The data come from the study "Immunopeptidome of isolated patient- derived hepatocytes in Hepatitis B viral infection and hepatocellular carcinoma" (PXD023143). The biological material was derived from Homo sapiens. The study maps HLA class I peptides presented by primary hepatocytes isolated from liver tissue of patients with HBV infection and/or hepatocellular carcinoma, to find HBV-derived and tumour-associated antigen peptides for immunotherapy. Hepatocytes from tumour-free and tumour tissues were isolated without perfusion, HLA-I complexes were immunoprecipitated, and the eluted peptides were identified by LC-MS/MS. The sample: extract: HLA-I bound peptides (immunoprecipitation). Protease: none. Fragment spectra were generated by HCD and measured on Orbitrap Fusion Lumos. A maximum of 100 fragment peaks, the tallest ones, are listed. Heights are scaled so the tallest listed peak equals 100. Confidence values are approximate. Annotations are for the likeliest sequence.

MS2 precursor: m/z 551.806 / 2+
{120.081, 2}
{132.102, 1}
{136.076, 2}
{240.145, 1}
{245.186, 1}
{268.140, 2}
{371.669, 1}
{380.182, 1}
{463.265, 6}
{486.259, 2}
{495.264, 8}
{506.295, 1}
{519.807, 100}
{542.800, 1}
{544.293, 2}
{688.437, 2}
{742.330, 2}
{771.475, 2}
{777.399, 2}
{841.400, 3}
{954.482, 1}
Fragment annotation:
ion	m/z
y1 +L	132.102
y2 +L	245.186
y6	688.437
b2 +(pyro)-QR	268.140
b6^2+	380.182
b8^2+ +VL	486.259
y7-CH4SO	771.475
b6-NH3	742.330
b6-NH3^2+	371.669
b7-NH3	841.400
b8-NH3	954.482
a2	240.145
p-CH4SO^2+	519.807
p-H2O^2+	542.800
Peptide call: (pyro)-QRM(ox)STRVLL - high, 90%
Modified residues: cyclisation to pyroglutamate on the N-terminus and oxidation on M3
Formula: C46H83N15O14S
Monoisotopic mass: 1101.5965 Da
Explained intensity: 85%
Bonds covered: 5 of 8
From protein: Eukaryotic translation initiation factor 3 subunit A (EIF3A, Q14152)
Protein positions: 316-324
Taxon: Homo sapiens
Observed mass: 1101.597 Da
Order taken from the database: Q1-R2, S4-R6